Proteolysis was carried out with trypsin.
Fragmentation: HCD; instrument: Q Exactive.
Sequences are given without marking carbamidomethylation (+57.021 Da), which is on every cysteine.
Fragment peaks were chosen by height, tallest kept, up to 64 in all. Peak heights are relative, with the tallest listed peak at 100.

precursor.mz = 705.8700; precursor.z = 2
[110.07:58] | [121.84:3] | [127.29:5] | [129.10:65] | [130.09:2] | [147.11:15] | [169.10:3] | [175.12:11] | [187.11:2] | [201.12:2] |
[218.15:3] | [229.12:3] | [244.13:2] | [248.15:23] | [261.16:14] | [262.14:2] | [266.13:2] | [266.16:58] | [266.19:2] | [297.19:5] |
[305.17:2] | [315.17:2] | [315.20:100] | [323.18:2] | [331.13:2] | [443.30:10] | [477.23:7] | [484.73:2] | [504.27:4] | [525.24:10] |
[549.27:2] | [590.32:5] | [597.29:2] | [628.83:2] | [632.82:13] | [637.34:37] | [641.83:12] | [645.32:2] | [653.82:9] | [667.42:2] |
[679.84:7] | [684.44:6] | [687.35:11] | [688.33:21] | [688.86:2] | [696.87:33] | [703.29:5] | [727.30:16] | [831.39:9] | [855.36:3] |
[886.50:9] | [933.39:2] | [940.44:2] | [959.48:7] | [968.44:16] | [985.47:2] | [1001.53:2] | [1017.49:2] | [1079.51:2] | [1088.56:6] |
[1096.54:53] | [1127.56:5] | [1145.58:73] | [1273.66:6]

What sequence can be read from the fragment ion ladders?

The precursor ion at m/z 705.8700 carries charge 2+, so its neutral mass is 1409.725 Da.

Reading the y ions from the C-terminus, with water plus a proton (19.018) as the start:
y1 147.11: +128.09 = K
y2 218.15: +71.04 = A
y3 315.20: +97.05 = P
y4 443.30: +128.10 = K
y6 684.44: +241.14 = a gap consistent with L/I + Q
y8 886.50: +202.06 = a gap consistent with A + M, or D + S
y9 1001.53: +115.03 = D
y10 1088.56: +87.03 = S
y11 1145.58: +57.02 = G
Remaining mass between the last y ion and MH+: 265.15 = a gap consistent with H + K

From the N-terminus, the b series, with one proton (1.007) as its origin:
b2 266.16: +265.15 = a gap consistent with H + K
b3 323.18: +57.02 = G
b5 525.24: +202.06 = a gap consistent with A + M, or D + S
b7 727.30: +202.06 = a gap consistent with A + M, or D + S
b8 855.36: +128.06 = Q
b9 968.44: +113.08 = L/I
b10 1096.54: +128.10 = K
Final b -> MH+ less water: 296.18 = a gap (residues unknown)

These singly charged ions give only part of the sequence: {265.15}GSD{202.06}QLKPAK. Each L may be isoleucine.

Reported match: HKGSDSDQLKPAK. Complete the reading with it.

265.15 Da is HK, whose residues add up to 265.154.
202.06 Da is SD, whose residues add up to 202.059.
Peptide mass: 1409.726 Da (calculated).

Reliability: high, 99%
Marked peaks:
147.11	y1
218.15	y2
315.20	y3
443.30	y4
684.44	y6
886.50	y8
1001.53	y9
1088.56	y10
1145.58	y11
637.34	y12++
266.16	b2
323.18	b3
525.24	b5
727.30	b7
855.36	b8
968.44	b9
484.73	b9++
1096.54	b10
632.82	b12++
129.10	y1-H2O
130.09	y1-NH3
201.12	y2-NH3
297.19	y3-H2O
667.42	y6-NH3
1127.56	y11-H2O
628.83	y12-NH3++
248.15	b2-H2O
305.17	b3-H2O
1079.51	b10-NH3
696.87	prec-H2O++
169.10	PA internal
331.13	SDQ internal
110.07	imm(H)